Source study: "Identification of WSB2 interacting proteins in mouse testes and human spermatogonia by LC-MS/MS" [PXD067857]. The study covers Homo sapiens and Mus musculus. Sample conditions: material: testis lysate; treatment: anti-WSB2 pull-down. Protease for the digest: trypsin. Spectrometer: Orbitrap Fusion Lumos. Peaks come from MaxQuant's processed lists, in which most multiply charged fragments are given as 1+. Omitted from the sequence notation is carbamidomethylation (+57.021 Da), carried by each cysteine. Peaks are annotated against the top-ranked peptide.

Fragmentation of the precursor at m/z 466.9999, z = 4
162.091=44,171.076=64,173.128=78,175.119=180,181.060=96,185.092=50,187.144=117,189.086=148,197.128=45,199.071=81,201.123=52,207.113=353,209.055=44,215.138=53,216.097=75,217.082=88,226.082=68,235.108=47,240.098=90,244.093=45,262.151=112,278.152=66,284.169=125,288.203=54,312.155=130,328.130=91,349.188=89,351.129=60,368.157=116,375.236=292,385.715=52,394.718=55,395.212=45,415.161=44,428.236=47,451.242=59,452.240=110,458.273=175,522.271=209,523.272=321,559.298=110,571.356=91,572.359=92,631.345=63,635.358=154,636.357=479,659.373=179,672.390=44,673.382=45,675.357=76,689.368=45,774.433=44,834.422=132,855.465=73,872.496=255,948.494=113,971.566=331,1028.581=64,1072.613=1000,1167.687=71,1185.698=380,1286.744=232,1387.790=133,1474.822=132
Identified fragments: y9 (1072.613), y10 (1185.698), int(FS-CO) (207.113), y8 (971.566), y7 (872.496), y11 (1286.744), y1 (175.119), y5 (659.373), y11-NH3^2+ (635.358), int(ST) (189.086), y12 (1387.790), y13 (1474.822), int(TL-CO) (187.144), int(TV-CO) (173.128), a2 (216.097), y7-NH3 (855.465), y10-H2O (1167.687), b2-H2O (226.082), int(ST-H2O) (171.076), y2 (288.203), int(TL) (215.138), int(TV) (201.123), y7-NH3^2+ (428.236), int(FS) (235.108), b2 (244.093), int(TL-H2O) (197.128)
Top hit: ENFSTTLTVGRPHHLR
Probability correct: 99%
PTMs: none | Explained intensity: 52% | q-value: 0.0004 | Protein match: Centrosomal protein of 72 kDa (Cep72, Q9D3R3) | Location: 160-175 | Species: Mus musculus | Precursor neutral mass: 1863.970 Da | Residues whose order the peaks leave open: E1-N2, G10-R11, P12-H14